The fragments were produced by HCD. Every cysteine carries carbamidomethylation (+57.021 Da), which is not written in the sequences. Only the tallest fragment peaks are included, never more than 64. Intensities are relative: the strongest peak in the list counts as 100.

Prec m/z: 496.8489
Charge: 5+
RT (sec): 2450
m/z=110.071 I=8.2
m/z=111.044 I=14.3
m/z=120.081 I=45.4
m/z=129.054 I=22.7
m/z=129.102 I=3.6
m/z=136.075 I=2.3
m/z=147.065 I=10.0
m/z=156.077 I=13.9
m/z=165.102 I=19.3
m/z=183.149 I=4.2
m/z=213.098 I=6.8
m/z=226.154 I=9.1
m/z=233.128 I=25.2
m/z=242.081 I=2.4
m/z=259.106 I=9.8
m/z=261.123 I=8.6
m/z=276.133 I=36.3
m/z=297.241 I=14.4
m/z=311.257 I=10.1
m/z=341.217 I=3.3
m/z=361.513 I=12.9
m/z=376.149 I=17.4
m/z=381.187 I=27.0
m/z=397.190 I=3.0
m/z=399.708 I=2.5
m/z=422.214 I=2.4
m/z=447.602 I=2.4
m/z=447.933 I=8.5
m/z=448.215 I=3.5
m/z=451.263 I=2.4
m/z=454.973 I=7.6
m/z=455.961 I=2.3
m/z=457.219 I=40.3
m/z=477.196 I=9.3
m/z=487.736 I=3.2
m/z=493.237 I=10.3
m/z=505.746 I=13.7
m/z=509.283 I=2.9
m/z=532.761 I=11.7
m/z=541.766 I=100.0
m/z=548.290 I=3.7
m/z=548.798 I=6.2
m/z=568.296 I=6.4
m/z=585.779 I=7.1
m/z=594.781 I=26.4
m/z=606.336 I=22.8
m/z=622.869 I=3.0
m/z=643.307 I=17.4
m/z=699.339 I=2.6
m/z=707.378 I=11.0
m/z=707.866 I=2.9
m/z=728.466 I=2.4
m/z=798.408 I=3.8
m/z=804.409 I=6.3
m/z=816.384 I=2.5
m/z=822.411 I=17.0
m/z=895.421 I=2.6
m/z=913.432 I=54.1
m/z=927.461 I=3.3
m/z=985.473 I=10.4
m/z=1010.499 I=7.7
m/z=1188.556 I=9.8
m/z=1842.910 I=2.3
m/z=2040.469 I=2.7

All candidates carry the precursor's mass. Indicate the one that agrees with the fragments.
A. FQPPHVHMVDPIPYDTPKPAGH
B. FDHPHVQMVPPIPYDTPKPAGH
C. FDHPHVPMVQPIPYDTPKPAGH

Choose A, FQPPHVHMVDPIPYDTPKPAGH.

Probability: 0.99
Fragment ions: 541.77: y10^2+; 120.08: imm(F); 276.13: b2; 381.19: y4; 594.78: b10^2+; 233.13: internal PY-CO; 606.34: y6; 643.31: b11^2+; 376.15: internal PYD; 822.41: y8; 156.08: y1; 361.51: y10^3+; 532.76: y10-H2O^2+; 707.38: y7; 985.47: y9; 493.24: y9^2+; 259.11: b2-NH3; 1188.56: b10; 477.20: internal PYDT; 226.15: internal PK; 261.12: internal PY; 110.07: imm(H); 585.78: b10-H2O^2+; 213.10: y2; 568.30: internal PPHVH; 487.74: b8^2+; 509.28: y5; 699.34: internal PPHVHM; 451.26: internal PKPAG; 422.21: b7^2+; 136.08: imm(Y)